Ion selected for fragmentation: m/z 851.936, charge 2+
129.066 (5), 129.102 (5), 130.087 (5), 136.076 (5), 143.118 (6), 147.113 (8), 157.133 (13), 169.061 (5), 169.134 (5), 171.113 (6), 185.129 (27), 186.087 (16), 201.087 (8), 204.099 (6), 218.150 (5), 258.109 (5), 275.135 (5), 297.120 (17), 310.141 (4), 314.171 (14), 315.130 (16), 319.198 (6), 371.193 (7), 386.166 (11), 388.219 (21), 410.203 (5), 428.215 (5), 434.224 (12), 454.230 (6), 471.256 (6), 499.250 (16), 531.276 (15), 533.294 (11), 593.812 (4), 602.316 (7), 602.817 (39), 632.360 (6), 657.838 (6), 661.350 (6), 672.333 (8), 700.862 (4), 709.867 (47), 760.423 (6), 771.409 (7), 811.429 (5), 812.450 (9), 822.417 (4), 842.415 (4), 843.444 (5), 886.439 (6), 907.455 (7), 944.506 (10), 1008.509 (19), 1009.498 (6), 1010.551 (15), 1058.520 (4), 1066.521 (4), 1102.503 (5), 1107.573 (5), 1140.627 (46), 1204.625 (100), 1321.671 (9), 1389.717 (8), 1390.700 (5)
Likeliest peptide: LAEGQPVTM[Oxidation]QVVDTAK, probability 99%
Modified residues: oxidation on M9
Monoisotopic mass: 1701.8607 Da
Intensity explained: 65%
Protein: Cold shock domain-containing protein (EHO51_06875, A0A3G8M434)
Protein positions: 196-211
Stretches of unproven order: L1-A2
Assigned peaks:
129.102 y1-H2O
130.087 y1-NH3
147.113 y1
157.133 a2
185.129 b2
186.087 internal GQ
201.087 internal AE
218.150 y2
258.109 internal AEG
297.120 internal EGQ-H2O
314.171 b3
315.130 internal EGQ
319.198 y3
371.193 b4
386.166 internal AEGQ
434.224 y4
454.230 y8^2
471.256 a5
499.250 b5
533.294 y5
593.812 y11-H2O^2
602.817 y11^2
632.360 y6
657.838 y12-H2O^2
760.423 y7
907.455 y8
944.506 y9-CH4SO
1008.509 y9
1107.573 y10
1140.627 y11-CH4SO
1204.625 y11
1389.717 y13

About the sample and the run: Taxonomy: Methylocystis hydrogenophila. Proteolysis: trypsin. Acquisition instrument: Q Exactive.